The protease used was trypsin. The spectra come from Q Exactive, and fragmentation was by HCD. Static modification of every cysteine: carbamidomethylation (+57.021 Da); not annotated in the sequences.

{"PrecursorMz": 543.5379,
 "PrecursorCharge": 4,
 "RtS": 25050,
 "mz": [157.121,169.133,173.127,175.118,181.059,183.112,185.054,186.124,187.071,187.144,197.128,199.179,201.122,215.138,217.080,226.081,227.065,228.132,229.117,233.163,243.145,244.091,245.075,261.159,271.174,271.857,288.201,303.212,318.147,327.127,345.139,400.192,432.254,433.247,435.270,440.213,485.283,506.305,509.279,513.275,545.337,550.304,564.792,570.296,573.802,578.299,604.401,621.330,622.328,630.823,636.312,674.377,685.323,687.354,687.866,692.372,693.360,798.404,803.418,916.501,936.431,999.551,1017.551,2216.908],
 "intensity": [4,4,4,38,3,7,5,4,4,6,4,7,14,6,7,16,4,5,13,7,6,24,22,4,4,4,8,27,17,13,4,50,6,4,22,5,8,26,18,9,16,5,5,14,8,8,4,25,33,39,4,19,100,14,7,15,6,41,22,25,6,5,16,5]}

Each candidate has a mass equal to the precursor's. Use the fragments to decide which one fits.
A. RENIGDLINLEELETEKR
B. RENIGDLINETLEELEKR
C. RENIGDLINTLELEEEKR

The answer is B, RENIGDLINETLEELEKR. Matches (b and y ions) = 11 for A, 17 for B and 12 for C.

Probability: 0.99
Fragment assignments: 175.118 y1, 187.144 int TL-CO, 197.128 int TL-H2O, 201.122 int DL-CO, 215.138 int TL, 226.081 int EN-H2O, 228.132 int NI, 229.117 int DL, 244.091 int EN, 303.212 y2, 327.127 int NET-H2O, 345.139 int NET, 400.192 b3, 432.254 y3, 485.283 a4, 509.279 y8^2+, 513.275 b4, 545.337 y4, 564.792 y9-H2O^2+, 570.296 b5, 573.802 y9^2+, 630.823 y10^2+, 674.377 y5, 685.323 b6, 687.354 y11^2+, 798.404 b7, 803.418 y6, 916.501 y7, 999.551 y8-H2O, 1017.551 y8